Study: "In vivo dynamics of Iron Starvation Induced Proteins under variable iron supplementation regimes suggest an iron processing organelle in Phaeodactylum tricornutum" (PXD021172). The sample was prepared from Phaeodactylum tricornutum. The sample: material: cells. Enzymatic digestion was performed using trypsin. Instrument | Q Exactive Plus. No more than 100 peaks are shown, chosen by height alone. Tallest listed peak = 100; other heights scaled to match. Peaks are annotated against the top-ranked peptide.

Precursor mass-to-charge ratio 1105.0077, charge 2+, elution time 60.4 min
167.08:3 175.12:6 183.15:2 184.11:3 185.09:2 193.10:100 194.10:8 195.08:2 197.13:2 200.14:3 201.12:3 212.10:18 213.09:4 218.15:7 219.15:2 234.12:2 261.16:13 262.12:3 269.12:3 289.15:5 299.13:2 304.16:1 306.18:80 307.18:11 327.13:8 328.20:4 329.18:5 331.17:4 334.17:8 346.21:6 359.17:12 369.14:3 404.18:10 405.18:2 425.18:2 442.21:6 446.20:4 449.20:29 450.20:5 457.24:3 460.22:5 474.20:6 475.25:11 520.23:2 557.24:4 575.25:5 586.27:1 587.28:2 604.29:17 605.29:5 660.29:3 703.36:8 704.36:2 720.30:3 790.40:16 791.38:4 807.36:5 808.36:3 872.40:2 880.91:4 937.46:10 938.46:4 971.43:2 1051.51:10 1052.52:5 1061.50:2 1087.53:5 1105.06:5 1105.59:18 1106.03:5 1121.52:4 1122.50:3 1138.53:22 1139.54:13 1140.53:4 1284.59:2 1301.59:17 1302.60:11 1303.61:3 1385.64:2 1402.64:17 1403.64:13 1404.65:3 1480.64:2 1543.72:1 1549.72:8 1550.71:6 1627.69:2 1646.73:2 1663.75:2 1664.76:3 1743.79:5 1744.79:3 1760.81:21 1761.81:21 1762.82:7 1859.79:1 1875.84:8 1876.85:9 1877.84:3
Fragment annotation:
mz,ion
218.15,y2
346.21,y3
475.25,y4
604.29,y5
703.36,y6
790.40,y7
937.46,y8
1051.51,y9
1138.53,y10
1301.59,y11
1402.64,y12
1549.72,y13
1663.75,y14
1760.81,y15
880.91,y15²⁺
1875.84,y16
334.17,b2
449.20,b3
660.29,b5
807.36,b6
200.14,y2-H2O
201.12,y2-NH3
328.20,y3-H2O
329.18,y3-NH3
457.24,y4-H2O
586.27,y5-H2O
1121.52,y10-NH3
1646.73,y14-NH3
1743.79,y15-NH3
872.40,y15-NH3²⁺
193.10,a1
306.18,a2
184.11,int(PN-CO)
185.09,int(DP-CO)
212.10,int(PN)
213.09,int(DP)
234.12,int(NF-CO)
262.12,int(NF)
327.13,int(DPN)
359.17,int(PNF)
460.22,int(PNFT)
474.20,int(DPNF)
194.10,a1 M+1
219.15,y2 M+1
307.18,a2 M+1
450.20,b3 M+1
704.36,y6 M+1
808.36,b6 M+1
938.46,y8 M+1
1052.52,y9 M+1
1139.54,y10 M+1
1302.60,y11 M+1
1303.61,y11 M+2
1403.64,y12 M+1
1404.65,y12 M+2
1550.71,y13 M+1
1744.79,y15-NH3 M+1
1761.81,y15 M+1
1762.82,y15 M+2
1876.85,y16 M+1
1877.84,y16 M+2
Likeliest peptide: (cam)-YIDPNFTYSNFSVEEQAK
Assignment confidence: likely
Measured neutral mass: 2208.001 Da